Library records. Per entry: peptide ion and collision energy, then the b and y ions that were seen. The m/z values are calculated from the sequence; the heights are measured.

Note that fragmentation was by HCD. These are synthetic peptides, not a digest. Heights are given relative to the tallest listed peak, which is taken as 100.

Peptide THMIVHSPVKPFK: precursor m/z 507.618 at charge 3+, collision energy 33
147.113 <78> y1+
239.114 <100> b2+
291.657 <33> b5++
294.181 <30> y2+
309.702 <10> y5++
358.229 <24> y6++
360.187 <63> b6++
370.154 <42> b3+
391.234 <74> y3+
401.745 <18> y7++
403.703 <28> b7++
470.274 <29> y8++
483.238 <33> b4+
519.329 <26> y4+
519.808 <39> y9++
565.811 <5> b10++
576.350 <13> y10++
582.307 <56> b5+
618.397 <74> y5+
641.871 <37> y11++
710.400 <5> y12++
715.450 <59> y6+
719.366 <9> b6+
802.482 <35> y7+
806.398 <7> b7+
903.451 <8> b8+
939.541 <22> y8+
1002.519 <5> b9+
1038.609 <42> y9+

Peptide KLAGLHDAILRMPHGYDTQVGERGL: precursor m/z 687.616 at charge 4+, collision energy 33
132.102 <19> y1+
242.186 <13> b2+
310.698 <3> b6++
345.224 <11> y3+
368.211 <10> b7++
403.730 <6> b8++
440.592 <3> b12+++
474.267 <10> y4+
483.329 <8> b5+
518.629 <5> b14+++
531.289 <100> y5+
537.636 <11> b15+++
594.864 <6> b11++
630.357 <89> y6+
660.384 <10> b12++
664.016 <6> b18+++
666.321 <10> y12++
706.702 <6> b19+++
708.911 <5> b13++
714.847 <6> y13++
735.415 <8> b7+
755.711 <31> y20+++
758.416 <26> y7+
777.440 <10> b14++
805.951 <6> b15++
806.452 <8> b8+
812.413 <13> y22+++
836.092 <39> y23+++
858.418 <6> y15++
859.463 <40> y8+
873.787 <23> y24+++
914.960 <10> y16++
944.996 <11> b17++
971.502 <8> y17++
974.490 <19> y9+
1007.020 <18> y18++
1064.534 <31> y19++
1133.063 <11> y20++
1137.553 <10> y10+
1194.575 <10> y11+

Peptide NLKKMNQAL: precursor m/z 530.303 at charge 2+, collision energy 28
132.102 <14> y1+
203.139 <23> y2+
228.134 <54> b2+
331.198 <4> y3+
356.229 <4> b3+
365.207 <9> b6++
416.739 <24> y7++
429.237 <16> b7++
445.241 <5> y4+
464.755 <64> b8++
473.281 <30> y8++
484.324 <5> b4+
576.281 <4> y5+
615.365 <12> b5+
704.376 <42> y6+
729.408 <13> b6+
832.471 <100> y7+
857.466 <16> b7+
928.503 <6> b8+
945.555 <3> y8+

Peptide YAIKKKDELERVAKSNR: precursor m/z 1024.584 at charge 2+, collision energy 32
175.119 <44> y1+
235.108 <28> b2+
289.162 <8> y2+
348.192 <12> b3+
376.194 <16> y3+
575.326 <16> y5+
601.336 <52> y10++
604.382 <28> b5+
658.849 <8> y11++
674.394 <16> y6+
722.897 <12> y12++
732.477 <8> b6+
786.944 <20> y13++
830.495 <36> y7+
836.991 <8> b14++
847.504 <100> b7+
850.992 <20> y14++
907.534 <8> y15++
937.528 <8> b16++
976.546 <16> b8+
1072.622 <16> y9+
1201.665 <88> y10+
1218.673 <24> b10+
1316.692 <8> y11+

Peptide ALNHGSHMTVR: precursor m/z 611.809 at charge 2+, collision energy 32
175.119 <17> y1+
185.128 <10> b2+
274.187 <3> y2+
299.171 <4> b3+
375.235 <8> y3+
394.198 <5> y7++
436.230 <9> b4+
462.727 <66> y8++
475.219 <3> b9++
493.252 <5> b5+
506.276 <8> y4+
519.749 <49> y9++
576.291 <11> y10++
580.284 <5> b6+
643.334 <16> y5+
717.343 <3> b7+
730.366 <19> y6+
787.388 <100> y7+
848.383 <4> b8+
924.447 <28> y8+
949.431 <2> b9+
1038.490 <19> y9+
1048.499 <3> b10+